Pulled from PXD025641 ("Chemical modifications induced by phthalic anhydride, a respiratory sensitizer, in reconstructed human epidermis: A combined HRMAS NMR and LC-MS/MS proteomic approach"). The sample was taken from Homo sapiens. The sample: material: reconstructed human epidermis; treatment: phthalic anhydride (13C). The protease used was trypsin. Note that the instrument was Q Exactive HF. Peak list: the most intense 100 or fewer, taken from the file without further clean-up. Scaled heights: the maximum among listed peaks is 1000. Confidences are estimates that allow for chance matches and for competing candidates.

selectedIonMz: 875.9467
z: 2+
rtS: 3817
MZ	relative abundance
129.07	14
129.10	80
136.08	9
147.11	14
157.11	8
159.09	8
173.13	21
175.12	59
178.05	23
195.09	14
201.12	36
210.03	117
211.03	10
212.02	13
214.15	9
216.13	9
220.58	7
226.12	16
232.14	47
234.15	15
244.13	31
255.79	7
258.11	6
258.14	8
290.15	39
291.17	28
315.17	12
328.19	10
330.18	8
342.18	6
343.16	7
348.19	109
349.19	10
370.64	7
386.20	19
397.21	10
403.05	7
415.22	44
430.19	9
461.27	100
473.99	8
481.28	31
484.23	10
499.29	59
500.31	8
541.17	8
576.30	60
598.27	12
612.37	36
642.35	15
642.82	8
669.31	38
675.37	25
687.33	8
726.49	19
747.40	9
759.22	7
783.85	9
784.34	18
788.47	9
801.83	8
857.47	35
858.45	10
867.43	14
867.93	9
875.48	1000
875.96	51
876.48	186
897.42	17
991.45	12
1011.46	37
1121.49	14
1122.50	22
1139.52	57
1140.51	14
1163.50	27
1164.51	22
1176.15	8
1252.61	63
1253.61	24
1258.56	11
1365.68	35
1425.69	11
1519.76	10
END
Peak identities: y1-H2O at 157.11 | y1 at 175.12 | y2 at 232.14 | b3 at 258.11 | internal ADK at 315.17 | internal NLD at 343.16 | b4 at 386.20 | b5-H2O at 481.28 | y4 at 484.23 | b5 at 499.29 | y5 at 598.27 | b6 at 612.37 | y6 at 669.31 | y13²⁺ at 747.40 | y7 at 784.34 | p-NH3²⁺ at 867.43 | p-NH3²⁺+i at 867.93 | y8 at 897.42 | y9 at 1011.46 | y10-H2O at 1121.49 | y10-NH3 at 1122.50 | y10 at 1139.52 | y10+i at 1140.51 | y11 at 1252.61 | y11+i at 1253.61 | y12 at 1365.68 | b14 at 1519.76
Peptide call: AADKLIQNLDANHDGR, 99%
Formula: C72H119N25O26; Calculated monoisotopic mass: 1749.8758 Da; Precursor error: +1.7 ppm; Bonds covered: 12 of 15; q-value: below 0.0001; Protein: Protein S100-A16 (S100A16, Q96FQ6); Organism: Homo sapiens; Precursor neutral mass: 1749.879 Da; Order taken from the database: A1-D3, H13-D14